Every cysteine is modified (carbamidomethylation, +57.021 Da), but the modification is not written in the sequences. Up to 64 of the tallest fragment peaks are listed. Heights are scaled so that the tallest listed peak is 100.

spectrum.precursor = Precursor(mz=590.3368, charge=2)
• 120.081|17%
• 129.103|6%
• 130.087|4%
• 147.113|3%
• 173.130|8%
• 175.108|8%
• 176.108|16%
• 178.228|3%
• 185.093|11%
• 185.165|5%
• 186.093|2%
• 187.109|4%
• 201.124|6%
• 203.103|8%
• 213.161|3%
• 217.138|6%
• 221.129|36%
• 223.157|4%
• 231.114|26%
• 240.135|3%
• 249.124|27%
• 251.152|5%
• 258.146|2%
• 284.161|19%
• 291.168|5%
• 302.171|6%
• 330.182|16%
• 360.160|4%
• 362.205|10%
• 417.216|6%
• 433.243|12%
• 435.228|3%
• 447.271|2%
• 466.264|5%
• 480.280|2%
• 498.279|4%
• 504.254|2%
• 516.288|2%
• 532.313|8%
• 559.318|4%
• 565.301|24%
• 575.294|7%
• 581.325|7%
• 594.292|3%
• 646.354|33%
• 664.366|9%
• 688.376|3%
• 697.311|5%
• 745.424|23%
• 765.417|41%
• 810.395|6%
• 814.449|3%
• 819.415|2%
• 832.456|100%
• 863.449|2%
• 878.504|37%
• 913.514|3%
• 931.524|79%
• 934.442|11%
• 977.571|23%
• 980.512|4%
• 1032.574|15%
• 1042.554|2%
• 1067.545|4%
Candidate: TTVITVPTGYK
Confidence in the match: 99%
Modifications: none | Molecular formula: C54H90N12O17 | Calculated monoisotopic mass: 1178.6547 Da | Matched intensity: 31% | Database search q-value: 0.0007 | Measured neutral mass: 1178.659 Da
Annotated peaks:
| m/z | ion |
|---|---|
| 129.10 | y1-H2O |
| 130.09 | y1-NH3 |
| 147.11 | y1 |
| 175.11 | a2 |
| 185.09 | b2-H2O |
| 203.10 | b2 |
| 284.16 | b3-H2O |
| 302.17 | b3 |
| 480.28 | y9-H2O++ |
| 565.30 | y5 |
| 581.33 | parent-H2O++ |
| 646.35 | y6-H2O |
| 664.37 | y6 |
| 765.42 | y7 |
| 878.50 | y8 |
| 977.57 | y9 |
Apparently also in the isolation window: FTVSVNVAAGSK (2+, m/z 590.32): b2 249.12, y3 291.17, y4 362.21, y5 433.24, b4 435.23, y6 532.31, y8 745.42, y9 832.46, y10 931.52, y11 1032.57

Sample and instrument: Protease for the digest: trypsin. Acquired on Orbitrap Fusion Lumos with HCD.